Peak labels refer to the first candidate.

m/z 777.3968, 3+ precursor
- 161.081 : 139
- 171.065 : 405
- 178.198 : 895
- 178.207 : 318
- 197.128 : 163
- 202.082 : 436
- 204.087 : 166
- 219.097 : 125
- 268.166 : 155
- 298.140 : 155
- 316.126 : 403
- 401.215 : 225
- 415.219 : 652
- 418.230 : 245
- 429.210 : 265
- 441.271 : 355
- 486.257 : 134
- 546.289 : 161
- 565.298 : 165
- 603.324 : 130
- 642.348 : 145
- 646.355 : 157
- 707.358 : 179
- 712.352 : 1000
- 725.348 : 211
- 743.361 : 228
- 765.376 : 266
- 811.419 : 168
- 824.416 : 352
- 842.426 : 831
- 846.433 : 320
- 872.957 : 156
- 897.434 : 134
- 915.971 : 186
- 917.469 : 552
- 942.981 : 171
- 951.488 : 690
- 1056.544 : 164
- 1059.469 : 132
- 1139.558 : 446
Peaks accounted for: y4 = 418.230 | y5 = 546.289 | y8 = 846.433 | y9 = 917.469 | y19^2 = 915.971 | y20^2 = 951.488 | b2 = 202.082 | b3 = 316.126 | b4 = 429.210 | b15^2 = 707.358 | y20-17^2 = 942.981 | y22-17^2 = 1056.544 | a4 = 401.215
Leading candidate: SNNIASGVKSNAGNVASNVQGKVD (confidence 0.90)
Modifications: none; Bonds covered: 8 of 23; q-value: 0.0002; Protein's organism: Physcomitrium patens

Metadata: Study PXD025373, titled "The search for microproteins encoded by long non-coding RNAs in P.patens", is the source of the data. organism=Physcomitrium patens. Recorded for this sample: material: gametophore; extract: endogenous peptides. The spectra come from peptides that were not subjected to protease digestion. Fragmentation was carried out by HCD, with Q Exactive HF as the instrument.